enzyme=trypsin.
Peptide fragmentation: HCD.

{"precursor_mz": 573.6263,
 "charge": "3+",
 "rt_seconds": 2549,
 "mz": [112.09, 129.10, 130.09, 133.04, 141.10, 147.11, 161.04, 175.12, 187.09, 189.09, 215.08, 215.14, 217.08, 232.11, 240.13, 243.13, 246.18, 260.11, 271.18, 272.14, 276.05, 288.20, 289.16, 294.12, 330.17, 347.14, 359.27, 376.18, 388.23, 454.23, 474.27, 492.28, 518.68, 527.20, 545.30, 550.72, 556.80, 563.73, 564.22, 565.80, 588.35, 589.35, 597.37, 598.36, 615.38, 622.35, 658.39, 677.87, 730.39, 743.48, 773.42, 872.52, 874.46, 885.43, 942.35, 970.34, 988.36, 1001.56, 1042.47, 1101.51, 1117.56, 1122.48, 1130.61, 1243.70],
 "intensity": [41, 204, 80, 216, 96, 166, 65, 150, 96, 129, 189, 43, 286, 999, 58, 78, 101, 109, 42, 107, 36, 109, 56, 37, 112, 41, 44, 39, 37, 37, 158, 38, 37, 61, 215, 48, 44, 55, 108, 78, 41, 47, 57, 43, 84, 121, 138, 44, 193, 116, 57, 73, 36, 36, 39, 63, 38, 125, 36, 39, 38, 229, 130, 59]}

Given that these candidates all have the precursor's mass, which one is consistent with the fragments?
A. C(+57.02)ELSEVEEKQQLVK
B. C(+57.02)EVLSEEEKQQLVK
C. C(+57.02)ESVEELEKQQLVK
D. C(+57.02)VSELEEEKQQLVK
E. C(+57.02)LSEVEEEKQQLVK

Best fit: D

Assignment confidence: confident
Peak annotations:
129.10: y1-H2O
130.09: y1-NH3
133.04: a1
147.11: y1
189.09: internal-SE-CO
215.14: internal-EL-CO
217.08: internal-SE
232.11: a2
243.13: internal-EL
246.18: y2
260.11: b2
330.17: internal-SEL
347.14: b3
359.27: y3
492.28: y8-H2O 2+
556.80: y9-H2O 2+
565.80: y9 2+
598.36: y5-NH3
615.38: y5
622.35: y10 2+
677.87: y11-H2O 2+
730.39: y12 2+
743.48: y6
872.52: y7
1001.56: y8
1130.61: y9
1243.70: y10